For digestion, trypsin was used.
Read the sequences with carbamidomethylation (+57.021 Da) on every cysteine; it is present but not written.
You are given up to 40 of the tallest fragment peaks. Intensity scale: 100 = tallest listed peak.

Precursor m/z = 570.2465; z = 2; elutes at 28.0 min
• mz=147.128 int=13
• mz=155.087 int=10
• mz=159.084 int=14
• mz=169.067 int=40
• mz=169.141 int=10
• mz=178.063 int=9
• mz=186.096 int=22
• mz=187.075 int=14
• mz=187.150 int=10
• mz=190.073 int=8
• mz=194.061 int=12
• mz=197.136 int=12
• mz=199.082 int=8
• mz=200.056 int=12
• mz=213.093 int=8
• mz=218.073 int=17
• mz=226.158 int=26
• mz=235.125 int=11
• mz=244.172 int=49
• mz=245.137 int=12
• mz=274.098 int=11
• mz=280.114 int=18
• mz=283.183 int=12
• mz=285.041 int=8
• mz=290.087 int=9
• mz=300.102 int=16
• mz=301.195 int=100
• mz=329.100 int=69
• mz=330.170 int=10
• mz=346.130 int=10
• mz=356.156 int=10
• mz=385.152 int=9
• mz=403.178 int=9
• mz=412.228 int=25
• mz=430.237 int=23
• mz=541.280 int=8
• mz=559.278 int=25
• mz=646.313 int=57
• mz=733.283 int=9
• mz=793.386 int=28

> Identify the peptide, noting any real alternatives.
EGCFSEEGPK (99%)

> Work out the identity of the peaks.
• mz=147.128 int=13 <unassigned>
• mz=155.087 int=10 <internal GP>
• mz=159.084 int=14 <a2>
• mz=169.067 int=40 <b2-H2O>
• mz=169.141 int=10 <unassigned>
• mz=178.063 int=9 <unassigned>
• mz=186.096 int=22 <unassigned>
• mz=187.075 int=14 <b2>
• mz=187.150 int=10 <unassigned>
• mz=190.073 int=8 <unassigned>
• mz=194.061 int=12 <unassigned>
• mz=197.136 int=12 <unassigned>
• mz=199.082 int=8 <unassigned>
• mz=200.056 int=12 <unassigned>
• mz=213.093 int=8 <unassigned>
• mz=218.073 int=17 <unassigned>
• mz=226.158 int=26 <y2-H2O>
• mz=235.125 int=11 <unassigned>
• mz=244.172 int=49 <y2>
• mz=245.137 int=12 <unassigned>
• mz=274.098 int=11 <unassigned>
• mz=280.114 int=18 <unassigned>
• mz=283.183 int=12 <y3-H2O>
• mz=285.041 int=8 <unassigned>
• mz=290.087 int=9 <unassigned>
• mz=300.102 int=16 <unassigned>
• mz=301.195 int=100 <y3>
• mz=329.100 int=69 <b3-H2O>
• mz=330.170 int=10 <unassigned>
• mz=346.130 int=10 <internal SEE>
• mz=356.156 int=10 <unassigned>
• mz=385.152 int=9 <unassigned>
• mz=403.178 int=9 <unassigned>
• mz=412.228 int=25 <y4-H2O>
• mz=430.237 int=23 <y4>
• mz=541.280 int=8 <y5-H2O>
• mz=559.278 int=25 <y5>
• mz=646.313 int=57 <y6>
• mz=733.283 int=9 <unassigned>
• mz=793.386 int=28 <y7>

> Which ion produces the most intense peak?
m/z: 301.195 | Ion: y3 | Description: the last 3 residues (GPK), charge 1+